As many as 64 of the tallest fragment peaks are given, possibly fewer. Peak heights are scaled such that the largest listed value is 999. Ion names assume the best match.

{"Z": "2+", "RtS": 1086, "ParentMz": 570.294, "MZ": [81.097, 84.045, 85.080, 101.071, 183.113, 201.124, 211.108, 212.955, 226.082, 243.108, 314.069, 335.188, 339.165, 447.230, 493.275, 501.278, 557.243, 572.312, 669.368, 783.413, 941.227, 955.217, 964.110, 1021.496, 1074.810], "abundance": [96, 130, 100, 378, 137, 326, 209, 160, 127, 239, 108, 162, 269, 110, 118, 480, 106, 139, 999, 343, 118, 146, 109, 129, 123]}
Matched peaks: y4 = 501.278; y5 = 572.312; y6 = 669.368; y6++ = 335.188; y7 = 783.413; y8-H2O++ = 447.230; b2-H2O = 211.108; b3-H2O = 339.165; a2 = 201.124; internal-QN = 243.108; imm. E-H2O = 84.045; imm. Q = 101.071
Best candidate: EVQNPAPTQR (probable, 90%)
Molecular formula: C47H78N16O17
Monoisotopic mass: 1138.5731 Da
Bonds covered: 4 of 9
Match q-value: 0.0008
Source protein: Large ribosomal subunit protein mL43 (MRPL43, Q95KE5)
Residues: 147-156
Taxon: Bos taurus
Neutral mass: 1138.573 Da
Order not shown by the fragments: E1-Q3, P7-R10

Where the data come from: Species sampled: Bos taurus. Sample details: strain: German Holstein; material: kidney cortex and medulla; medium: total mixed ration, 15% crude protein. Proteolytic enzyme: trypsin. The instrument was Q Exactive HF.